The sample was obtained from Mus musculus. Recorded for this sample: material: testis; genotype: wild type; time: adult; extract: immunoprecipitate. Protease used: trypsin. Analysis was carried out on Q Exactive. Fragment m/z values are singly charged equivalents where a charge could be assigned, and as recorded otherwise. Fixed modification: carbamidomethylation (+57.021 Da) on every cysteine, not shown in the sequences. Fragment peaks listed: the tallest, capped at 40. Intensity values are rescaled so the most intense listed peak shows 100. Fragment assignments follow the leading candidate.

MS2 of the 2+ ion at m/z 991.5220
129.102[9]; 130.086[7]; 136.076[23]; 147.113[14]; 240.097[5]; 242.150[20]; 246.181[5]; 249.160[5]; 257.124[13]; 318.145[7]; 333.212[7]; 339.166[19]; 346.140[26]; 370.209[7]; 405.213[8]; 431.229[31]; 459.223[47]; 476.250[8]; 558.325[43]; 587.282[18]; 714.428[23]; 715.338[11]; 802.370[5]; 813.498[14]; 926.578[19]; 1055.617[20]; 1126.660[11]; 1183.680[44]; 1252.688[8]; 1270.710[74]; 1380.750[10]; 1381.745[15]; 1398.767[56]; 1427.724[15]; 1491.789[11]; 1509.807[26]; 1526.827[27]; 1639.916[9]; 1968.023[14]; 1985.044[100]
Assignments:
147.11,y(1) +K
246.18,y(2) +V
333.21,y(3) +S
558.33,y(6) +PGA
1427.72,y(14)
129.10,y(1)-18
130.09,y(1)-17
Peptide call: DVQLVQ(deam)SGPELEKPGASVK
Confidence: 0.85
Other possibilities: something else - 0.15
PTMs: deamidation on Q6 | Theoretical neutral mass: 1981.0368 Da | Error: -3.7 ppm | Matched intensity: 12% | Backbone bonds with an ion: 5 of 18 | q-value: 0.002 | Source protein: Fd (A2NXE5) | Position in protein: 1-19 | Species: Mus musculus | Order not fixed by the main ion series: D1-V5, Q6-K13, P14-A16